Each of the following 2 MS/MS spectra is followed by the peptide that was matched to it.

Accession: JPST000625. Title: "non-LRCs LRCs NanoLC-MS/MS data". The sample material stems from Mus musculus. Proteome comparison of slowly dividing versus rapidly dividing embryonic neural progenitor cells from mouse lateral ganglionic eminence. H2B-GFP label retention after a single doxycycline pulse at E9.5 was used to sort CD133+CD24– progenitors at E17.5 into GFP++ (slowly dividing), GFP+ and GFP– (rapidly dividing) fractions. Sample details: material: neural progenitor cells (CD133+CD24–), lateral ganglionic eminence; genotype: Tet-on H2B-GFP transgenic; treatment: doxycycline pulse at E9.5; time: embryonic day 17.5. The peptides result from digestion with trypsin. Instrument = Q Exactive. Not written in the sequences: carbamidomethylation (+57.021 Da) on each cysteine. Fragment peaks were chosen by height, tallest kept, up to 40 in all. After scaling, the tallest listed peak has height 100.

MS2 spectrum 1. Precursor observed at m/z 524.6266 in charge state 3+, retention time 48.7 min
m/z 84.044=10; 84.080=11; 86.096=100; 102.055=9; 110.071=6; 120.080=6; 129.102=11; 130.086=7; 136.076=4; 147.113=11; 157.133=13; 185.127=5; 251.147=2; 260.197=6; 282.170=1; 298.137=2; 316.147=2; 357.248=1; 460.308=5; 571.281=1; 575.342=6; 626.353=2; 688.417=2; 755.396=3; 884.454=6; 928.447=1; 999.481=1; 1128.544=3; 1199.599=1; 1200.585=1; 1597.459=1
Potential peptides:
  GIGTNEQAIIDVLTK (prob. 90%)
Chemical formula: C68H118N18O24
Theoretical neutral mass: 1570.8566 Da
Protein match: Annexin A8 (Anxa8, O35640)
Organism: Mus musculus
Order not fixed by the main ion series: G1-I9, V12-T14
Labelled peaks: y1 (147.11), y4 (460.31), y5 (575.34), y6 (688.42), b9 (884.45), y1-H2O (129.10), y1-NH3 (130.09), int(AI-CO) (157.13), int(AI) (185.13), E-H2O immonium (84.04), K-NH3 immonium (84.08), L/I immonium (86.10), E immonium (102.06)

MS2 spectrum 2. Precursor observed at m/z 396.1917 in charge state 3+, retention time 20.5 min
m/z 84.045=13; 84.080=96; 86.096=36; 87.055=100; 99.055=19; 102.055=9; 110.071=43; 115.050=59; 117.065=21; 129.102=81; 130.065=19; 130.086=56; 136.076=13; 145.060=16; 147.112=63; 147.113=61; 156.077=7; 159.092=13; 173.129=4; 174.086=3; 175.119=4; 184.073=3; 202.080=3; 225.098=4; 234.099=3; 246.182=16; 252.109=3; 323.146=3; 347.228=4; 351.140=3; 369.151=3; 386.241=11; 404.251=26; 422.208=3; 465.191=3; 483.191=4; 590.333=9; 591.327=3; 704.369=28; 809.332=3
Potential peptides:
  GGSGSHNWGTVK (prob. 99%)
Chemical formula: C50H75N17O17
Theoretical neutral mass: 1185.5527 Da
Protein match: SERPINE1 mRNA-binding protein 1 (Serbp1, Q9CY58)
Organism: Mus musculus
Order not fixed by the main ion series: G4-H6
Labelled peaks: y1 (147.11), y2 (246.18), y3 (347.23), y4 (404.25), y5 (590.33), y6 (704.37), b2 (115.05), b3 (202.08), b6 (483.19), y1-H2O (129.10), y1-NH3 (130.09), y4-H2O (386.24), b3-H2O (184.07), b6-H2O (465.19), a2 (87.06), a3 (174.09), int(GS-CO) (117.07), int(GS) (145.06), int(SH) (225.10), int(HN) (252.11), int(SGSH) (369.15), K-NH3 immonium (84.08), H immonium (110.07), W immonium (159.09)